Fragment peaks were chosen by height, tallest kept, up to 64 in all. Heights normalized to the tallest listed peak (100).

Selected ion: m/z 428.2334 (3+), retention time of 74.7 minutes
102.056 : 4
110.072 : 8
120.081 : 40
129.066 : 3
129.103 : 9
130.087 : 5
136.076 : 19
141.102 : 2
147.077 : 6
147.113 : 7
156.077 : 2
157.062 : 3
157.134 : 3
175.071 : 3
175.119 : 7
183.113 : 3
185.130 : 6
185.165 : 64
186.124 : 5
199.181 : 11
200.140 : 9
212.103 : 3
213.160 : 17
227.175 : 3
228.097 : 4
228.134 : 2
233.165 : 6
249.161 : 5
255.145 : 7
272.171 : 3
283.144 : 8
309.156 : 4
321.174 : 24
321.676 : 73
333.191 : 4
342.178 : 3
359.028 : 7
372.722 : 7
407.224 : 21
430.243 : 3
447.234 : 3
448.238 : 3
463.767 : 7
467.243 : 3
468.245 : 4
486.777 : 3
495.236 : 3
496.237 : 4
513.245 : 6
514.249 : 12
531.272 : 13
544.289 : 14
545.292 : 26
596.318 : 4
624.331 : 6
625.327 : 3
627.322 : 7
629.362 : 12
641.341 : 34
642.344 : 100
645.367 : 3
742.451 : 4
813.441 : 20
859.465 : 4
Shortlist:
#1 FYLDVK[Carbamidomethyl]QNAK: 40%
#2 something unlisted: 60%
Measured neutral mass: 1281.678 Da
Fragment annotation:
102.056 : 4 "?"
110.072 : 8 "?"
120.081 : 40 "immonium F"
129.066 : 3 "?"
129.103 : 9 "y1-H2O"
130.087 : 5 "y1-NH3"
136.076 : 19 "immonium Y"
141.102 : 2 "?"
147.077 : 6 "?"
147.113 : 7 "y1"
156.077 : 2 "?"
157.062 : 3 "?"
157.134 : 3 "?"
175.071 : 3 "?"
175.119 : 7 "?"
183.113 : 3 "?"
185.130 : 6 "?"
185.165 : 64 "?"
186.124 : 5 "?"
199.181 : 11 "?"
200.140 : 9 "y2-H2O"
212.103 : 3 "?"
213.160 : 17 "?"
227.175 : 3 "?"
228.097 : 4 "?"
228.134 : 2 "?"
233.165 : 6 "?"
249.161 : 5 "?"
255.145 : 7 "?"
272.171 : 3 "?"
283.144 : 8 "a2"
309.156 : 4 "?"
321.174 : 24 "?"
321.676 : 73 "?"
333.191 : 4 "?"
342.178 : 3 "?"
359.028 : 7 "?"
372.722 : 7 "y6²⁺"
407.224 : 21 "?"
430.243 : 3 "?"
447.234 : 3 "?"
448.238 : 3 "?"
463.767 : 7 "?"
467.243 : 3 "b7-H2O²⁺"
468.245 : 4 "?"
486.777 : 3 "y8²⁺"
495.236 : 3 "?"
496.237 : 4 "?"
513.245 : 6 "?"
514.249 : 12 "?"
531.272 : 13 "?"
544.289 : 14 "?"
545.292 : 26 "?"
596.318 : 4 "?"
624.331 : 6 "?"
625.327 : 3 "?"
627.322 : 7 "?"
629.362 : 12 "?"
641.341 : 34 "?"
642.344 : 100 "?"
645.367 : 3 "y5"
742.451 : 4 "?"
813.441 : 20 "?"
859.465 : 4 "y7"

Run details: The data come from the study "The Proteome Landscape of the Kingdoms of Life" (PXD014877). For digestion, trypsin was used. How were the spectra acquired? On Q Exactive, using HCD.